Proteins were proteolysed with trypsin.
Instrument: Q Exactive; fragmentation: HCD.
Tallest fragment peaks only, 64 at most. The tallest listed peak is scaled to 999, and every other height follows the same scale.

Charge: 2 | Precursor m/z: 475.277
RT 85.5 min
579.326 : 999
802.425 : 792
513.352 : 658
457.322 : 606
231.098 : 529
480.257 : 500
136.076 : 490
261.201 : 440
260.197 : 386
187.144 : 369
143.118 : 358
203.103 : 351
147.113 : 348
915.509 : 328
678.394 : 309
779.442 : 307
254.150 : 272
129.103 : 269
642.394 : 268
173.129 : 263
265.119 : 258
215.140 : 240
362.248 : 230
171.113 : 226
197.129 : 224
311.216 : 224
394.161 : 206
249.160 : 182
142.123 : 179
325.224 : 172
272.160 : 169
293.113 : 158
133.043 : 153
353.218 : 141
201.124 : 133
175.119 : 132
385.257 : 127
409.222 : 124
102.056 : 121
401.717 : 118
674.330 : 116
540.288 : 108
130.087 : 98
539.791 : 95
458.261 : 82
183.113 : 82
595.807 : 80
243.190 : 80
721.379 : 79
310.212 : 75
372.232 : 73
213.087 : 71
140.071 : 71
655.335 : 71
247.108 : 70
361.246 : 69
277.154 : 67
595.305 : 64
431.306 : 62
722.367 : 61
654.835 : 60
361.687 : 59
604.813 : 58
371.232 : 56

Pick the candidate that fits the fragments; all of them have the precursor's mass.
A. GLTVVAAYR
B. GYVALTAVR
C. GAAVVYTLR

Best fit: A
How many b and y ions does each candidate match? 9 for A, 1 for B and 1 for C.

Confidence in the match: firm, 99%
Annotated peaks: {"y1": 175.119, "y3": 409.222, "y4": 480.257, "y5": 579.326, "y6": 678.394, "y7": 779.442, "b2": 171.113, "b3": 272.160, "b4": 371.232, "b3-H2O": 254.150, "b4-H2O": 353.218, "a2": 143.118, "immonium Y": 136.076}